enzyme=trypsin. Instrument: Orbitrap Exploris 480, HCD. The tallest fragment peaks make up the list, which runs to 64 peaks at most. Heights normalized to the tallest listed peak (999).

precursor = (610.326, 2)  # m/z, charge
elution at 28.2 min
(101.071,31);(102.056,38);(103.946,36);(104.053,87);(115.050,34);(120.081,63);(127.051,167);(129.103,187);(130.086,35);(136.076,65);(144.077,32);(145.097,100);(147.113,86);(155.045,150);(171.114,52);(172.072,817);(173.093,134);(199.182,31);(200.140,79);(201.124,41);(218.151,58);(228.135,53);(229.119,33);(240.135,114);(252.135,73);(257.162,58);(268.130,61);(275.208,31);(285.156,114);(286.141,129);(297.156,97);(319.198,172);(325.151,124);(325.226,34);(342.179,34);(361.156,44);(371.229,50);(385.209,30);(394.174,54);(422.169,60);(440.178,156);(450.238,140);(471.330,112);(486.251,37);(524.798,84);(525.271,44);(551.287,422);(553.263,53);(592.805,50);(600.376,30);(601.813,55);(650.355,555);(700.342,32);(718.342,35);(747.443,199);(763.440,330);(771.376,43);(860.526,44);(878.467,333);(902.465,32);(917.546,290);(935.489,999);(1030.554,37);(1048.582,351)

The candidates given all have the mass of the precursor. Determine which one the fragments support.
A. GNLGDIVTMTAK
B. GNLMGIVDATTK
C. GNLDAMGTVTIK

(A)

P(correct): 0.99
Labelled peaks:
104.053 → imm M
129.103 → y1-H2O
130.086 → y1-NH3
144.077 → a2
145.097 → internal TA-CO
147.113 → y1
155.045 → b2-NH3
171.114 → internal LG
172.072 → b2
173.093 → internal TA
200.140 → y2-H2O
201.124 → y2-NH3
218.151 → y2
228.135 → internal NL
229.119 → internal DI
257.162 → a3
268.130 → b3-NH3
285.156 → b3
286.141 → internal LGD
319.198 → y3
325.151 → b4-NH3
342.179 → b4
385.209 → internal GDIV
440.178 → b5-NH3
450.238 → y4
551.287 → y5
553.263 → b6-NH3
601.813 → prec-NH3 2+
650.355 → y6
763.440 → y7
878.467 → y8
935.489 → y9
1030.554 → y10-H2O
1048.582 → y10